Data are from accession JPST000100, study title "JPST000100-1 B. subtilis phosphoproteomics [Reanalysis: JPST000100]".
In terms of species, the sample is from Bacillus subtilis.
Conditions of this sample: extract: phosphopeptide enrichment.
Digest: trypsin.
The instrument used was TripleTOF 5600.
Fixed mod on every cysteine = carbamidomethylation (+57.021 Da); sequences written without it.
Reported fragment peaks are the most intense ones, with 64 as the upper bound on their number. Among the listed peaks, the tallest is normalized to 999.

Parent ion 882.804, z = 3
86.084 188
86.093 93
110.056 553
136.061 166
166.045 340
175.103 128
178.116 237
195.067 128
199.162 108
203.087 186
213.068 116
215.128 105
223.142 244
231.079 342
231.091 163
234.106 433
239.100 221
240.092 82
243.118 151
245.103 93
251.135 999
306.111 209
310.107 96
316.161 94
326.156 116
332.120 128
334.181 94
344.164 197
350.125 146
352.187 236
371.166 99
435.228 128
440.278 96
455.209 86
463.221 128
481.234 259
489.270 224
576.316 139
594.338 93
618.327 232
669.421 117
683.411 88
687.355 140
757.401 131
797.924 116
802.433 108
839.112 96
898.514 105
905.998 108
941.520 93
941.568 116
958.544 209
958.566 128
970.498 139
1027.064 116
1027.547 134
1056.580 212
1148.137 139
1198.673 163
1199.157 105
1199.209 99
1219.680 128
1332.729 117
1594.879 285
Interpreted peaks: 489.270 [y4], 618.327 [y5], 958.544 [y8], 797.924 [y14^2+], 481.234 [b4], 757.401 [y6-NH3], 941.520 [y8-NH3], 463.221 [b4-H2O], 576.316 [b5-H2O]
Best candidate: IHTELIETDSTGLYDALREQVSR, probability 60%